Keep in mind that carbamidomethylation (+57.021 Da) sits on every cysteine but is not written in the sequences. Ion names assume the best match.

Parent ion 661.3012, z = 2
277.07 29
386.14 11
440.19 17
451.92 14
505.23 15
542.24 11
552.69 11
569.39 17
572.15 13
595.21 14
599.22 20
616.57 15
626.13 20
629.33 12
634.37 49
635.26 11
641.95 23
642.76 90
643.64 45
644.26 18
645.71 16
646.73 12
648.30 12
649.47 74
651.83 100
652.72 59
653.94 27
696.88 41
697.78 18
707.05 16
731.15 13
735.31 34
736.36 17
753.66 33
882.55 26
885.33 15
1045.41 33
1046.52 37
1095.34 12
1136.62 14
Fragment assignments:
505.23 → y5
634.37 → y6 +E
735.31 → y7 +T
882.55 → y8 +F
1045.41 → y9 +Y
277.07 → b2 +FE
440.19 → b3 +Y
651.83 → prec-H2O^2
635.26 → y6+i
736.36 → y7+i
Hits:
* FEYFTEAGETK [99%]
Mods: none | Elemental formula: C61H84N12O21 | Matched intensity: 31% | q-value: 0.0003 | Protein match: V-type proton ATPase subunit D (KP509_04G070300, A0A8T2SUJ0) | Position in protein: 111-121 | Species: Ceratopteris richardii | Neutral mass: 1320.588 Da

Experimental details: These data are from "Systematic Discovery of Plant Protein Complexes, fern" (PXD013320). Source species: Ceratopteris richardii. Experimental condition: run type: fraction series; material: frond extract; extract: native extract, size exclusion chromatography. Proteins were cut into peptides with trypsin. The spectra were recorded on Orbitrap Fusion. Expect fragment mass errors of up to 0.5 m/z.